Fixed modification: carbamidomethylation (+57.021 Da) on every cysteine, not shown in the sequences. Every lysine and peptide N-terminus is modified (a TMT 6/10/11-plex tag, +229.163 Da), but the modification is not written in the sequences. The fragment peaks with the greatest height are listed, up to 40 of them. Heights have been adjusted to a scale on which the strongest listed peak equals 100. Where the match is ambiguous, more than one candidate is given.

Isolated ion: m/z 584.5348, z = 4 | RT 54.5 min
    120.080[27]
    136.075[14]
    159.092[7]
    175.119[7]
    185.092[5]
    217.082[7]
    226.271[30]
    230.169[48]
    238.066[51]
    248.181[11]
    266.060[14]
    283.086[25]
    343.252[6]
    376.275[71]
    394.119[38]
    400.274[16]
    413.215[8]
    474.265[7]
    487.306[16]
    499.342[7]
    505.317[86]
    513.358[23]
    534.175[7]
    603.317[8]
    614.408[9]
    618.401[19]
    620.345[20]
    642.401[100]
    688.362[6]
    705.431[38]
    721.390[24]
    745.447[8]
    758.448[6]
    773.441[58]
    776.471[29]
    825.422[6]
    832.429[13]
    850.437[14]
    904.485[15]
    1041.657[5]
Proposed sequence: QQAMHLCFENLMEGIER - 90%
Chemical formula: C96[13C]4H160N27[15N]O30S3
Mass error: -0.9 ppm
Bonds covered: 4 of 16
Protein's organism: Homo sapiens
Precursor neutral mass: 2334.110 Da
Fragment assignments: 175.12 is y1 +R | 474.27 is y4 +GIE | 688.36 is b4 | 825.42 is b5 +H | 413.22 is b5++ | 120.08 is Imm-F | 230.17 is cleaved tag

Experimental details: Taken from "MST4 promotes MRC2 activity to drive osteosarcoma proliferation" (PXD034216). The sample comes from Homo sapiens. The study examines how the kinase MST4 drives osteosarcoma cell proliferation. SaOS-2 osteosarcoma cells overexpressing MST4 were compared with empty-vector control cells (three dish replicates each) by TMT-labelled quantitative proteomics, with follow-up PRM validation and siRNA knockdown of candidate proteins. The sample: strain: SaOS-2; material: osteosarcoma cells; tmt mix: MST4 overexpression and empty vector control, three replicates each. Digestion: trypsin. How were the spectra acquired? On Orbitrap Fusion, using HCD.